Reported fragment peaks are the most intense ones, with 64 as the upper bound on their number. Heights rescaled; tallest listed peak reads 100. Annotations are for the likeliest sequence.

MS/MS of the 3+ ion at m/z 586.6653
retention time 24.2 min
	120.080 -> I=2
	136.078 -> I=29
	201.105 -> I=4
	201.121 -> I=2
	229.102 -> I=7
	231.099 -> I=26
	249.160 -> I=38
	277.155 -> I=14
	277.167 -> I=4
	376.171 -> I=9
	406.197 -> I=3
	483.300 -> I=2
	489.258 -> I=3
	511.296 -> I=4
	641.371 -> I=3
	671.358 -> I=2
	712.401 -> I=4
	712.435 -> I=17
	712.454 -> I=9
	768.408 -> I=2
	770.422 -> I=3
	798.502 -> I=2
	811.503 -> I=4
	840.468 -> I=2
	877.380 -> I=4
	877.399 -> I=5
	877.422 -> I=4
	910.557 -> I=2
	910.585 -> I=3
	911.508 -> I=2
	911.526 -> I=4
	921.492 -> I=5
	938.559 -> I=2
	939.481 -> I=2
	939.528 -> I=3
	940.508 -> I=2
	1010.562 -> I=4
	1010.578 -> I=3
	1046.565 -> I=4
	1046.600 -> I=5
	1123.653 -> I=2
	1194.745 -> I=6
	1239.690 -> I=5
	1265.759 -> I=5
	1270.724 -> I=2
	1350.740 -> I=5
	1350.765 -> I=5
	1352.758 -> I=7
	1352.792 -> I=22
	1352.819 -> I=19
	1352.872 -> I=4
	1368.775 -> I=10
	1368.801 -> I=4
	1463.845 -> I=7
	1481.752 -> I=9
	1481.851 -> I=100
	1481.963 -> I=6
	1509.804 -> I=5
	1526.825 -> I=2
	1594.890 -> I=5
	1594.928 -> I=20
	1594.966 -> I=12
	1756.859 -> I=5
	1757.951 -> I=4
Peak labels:
ion	m/z
y_14	1481.851
a_2	249.160
imm. Y	136.078
y_13	1352.792
y_15	1594.928
y_6	712.435
b_2	277.155
y_14-H2O	1463.845
y_11	1194.745
y_12	1265.759
b_10	1046.565
y_7	811.503
b_3	406.197
Ranked matches:
1. YLESAGARVVPVRLDL: 99%
Modifications: none
Error: -5.4 ppm
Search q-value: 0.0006
Protein: Gamma-glutamyl hydrolase (GGH, Q92820)
Species: Homo sapiens
Precursor neutral mass: 1756.974 Da

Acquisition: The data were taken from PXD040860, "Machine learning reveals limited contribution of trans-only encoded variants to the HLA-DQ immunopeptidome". Taxonomy: Homo sapiens. Conditions of this sample: run type: fraction series; strain: IHW09090; material: HLA-homozygous B lymphoblastoid cells; medium: RPMI with 15% fetal bovine serum and sodium pyruvate; extract: HLA-DQ-bound peptides (SPVL3 antibody affinity eluate); fraction: RP-HPLC fraction 23. Undigested sample; no protease applied. Tandem mass spectra were obtained on TripleTOF 5600.